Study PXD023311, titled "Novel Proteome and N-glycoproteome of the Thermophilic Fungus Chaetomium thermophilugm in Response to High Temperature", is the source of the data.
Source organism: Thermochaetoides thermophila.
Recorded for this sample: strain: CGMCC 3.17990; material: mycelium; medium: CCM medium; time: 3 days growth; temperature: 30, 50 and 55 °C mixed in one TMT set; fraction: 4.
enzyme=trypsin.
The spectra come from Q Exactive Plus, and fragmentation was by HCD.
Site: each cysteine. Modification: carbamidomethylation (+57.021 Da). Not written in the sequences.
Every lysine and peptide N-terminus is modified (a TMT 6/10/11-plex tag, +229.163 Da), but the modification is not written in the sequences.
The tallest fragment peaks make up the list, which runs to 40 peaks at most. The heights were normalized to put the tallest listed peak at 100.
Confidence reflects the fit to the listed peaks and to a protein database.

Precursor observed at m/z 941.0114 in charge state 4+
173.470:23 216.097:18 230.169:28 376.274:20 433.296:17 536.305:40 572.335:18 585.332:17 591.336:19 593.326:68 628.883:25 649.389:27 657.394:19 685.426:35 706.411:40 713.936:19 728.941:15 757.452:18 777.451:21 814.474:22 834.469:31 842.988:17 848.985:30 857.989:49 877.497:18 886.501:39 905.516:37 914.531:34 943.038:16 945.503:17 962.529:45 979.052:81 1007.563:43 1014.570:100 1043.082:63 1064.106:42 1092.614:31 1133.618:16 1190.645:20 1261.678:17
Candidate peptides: none found
Neutral mass: 3760.016 Da